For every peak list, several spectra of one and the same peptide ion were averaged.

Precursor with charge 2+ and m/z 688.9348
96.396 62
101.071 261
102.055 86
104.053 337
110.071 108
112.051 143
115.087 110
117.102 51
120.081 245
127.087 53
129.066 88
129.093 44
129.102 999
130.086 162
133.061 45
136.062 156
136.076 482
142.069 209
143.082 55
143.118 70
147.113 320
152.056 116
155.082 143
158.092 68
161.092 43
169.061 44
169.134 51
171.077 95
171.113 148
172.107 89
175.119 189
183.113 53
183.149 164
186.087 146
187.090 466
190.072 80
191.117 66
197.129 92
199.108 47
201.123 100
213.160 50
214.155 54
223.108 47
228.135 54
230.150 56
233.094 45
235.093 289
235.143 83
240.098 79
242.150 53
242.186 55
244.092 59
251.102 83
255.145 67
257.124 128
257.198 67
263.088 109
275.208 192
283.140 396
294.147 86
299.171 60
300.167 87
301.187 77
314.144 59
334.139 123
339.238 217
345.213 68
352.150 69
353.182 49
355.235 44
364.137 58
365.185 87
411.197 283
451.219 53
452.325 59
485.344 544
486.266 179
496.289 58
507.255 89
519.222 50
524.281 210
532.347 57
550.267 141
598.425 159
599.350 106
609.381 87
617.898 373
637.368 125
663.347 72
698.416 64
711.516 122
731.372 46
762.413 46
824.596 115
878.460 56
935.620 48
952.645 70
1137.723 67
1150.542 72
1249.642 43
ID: AAPGQQIILPLKK
Estimated confidence: very strong
Mods: none
Elemental formula: C64H113N17O16
Theoretical neutral mass: 1375.8551 Da
Matched intensity: 29%
Bonds covered: 7 of 12
Order not shown by the fragments: P3-Q6, P10-L11
Fragment ions: y1 (147.113), y2 (275.208), y4 (485.344), y5 (598.425), y6 (711.516), y7 (824.596), y11^2 (617.898), b2 (143.082), y1-H2O (129.102), y1-NH3 (130.086), y2-H2O (257.198), y8-NH3 (935.620), y9-NH3^2 (532.347), y11-NH3^2 (609.381), b8-NH3 (762.413), a2 (115.087), Q immonium (101.071)

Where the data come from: Derived from Escherichia coli. Fragmentation | HCD.